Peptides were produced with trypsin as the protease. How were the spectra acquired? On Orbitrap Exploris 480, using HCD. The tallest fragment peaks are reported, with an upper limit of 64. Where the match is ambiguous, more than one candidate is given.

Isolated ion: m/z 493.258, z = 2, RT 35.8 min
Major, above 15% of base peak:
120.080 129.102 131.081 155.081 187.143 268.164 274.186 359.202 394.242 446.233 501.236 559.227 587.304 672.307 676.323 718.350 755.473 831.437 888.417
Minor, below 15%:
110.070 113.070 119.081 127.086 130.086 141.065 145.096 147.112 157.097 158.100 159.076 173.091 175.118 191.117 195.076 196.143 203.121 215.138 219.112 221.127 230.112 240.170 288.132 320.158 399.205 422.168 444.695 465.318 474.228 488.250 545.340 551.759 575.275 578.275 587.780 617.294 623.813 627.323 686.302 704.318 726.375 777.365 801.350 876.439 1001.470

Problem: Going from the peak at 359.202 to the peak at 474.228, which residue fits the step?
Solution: They sit 115.026 apart, and that matches aspartate (D) (residue mass 115.027).

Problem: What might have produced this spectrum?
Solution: PGLMLDPSR - confident

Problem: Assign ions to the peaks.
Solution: 127.086 a2+; 155.081 b2+; 175.118 y1+; 240.170 a3+; 268.164 b3+; 359.202 y3+; 399.205 b4+; 474.228 y4+; 718.350 y6+; 831.437 y7+

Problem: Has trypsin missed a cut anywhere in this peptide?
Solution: Zero.

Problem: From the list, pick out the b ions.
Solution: b2, b3 and b4.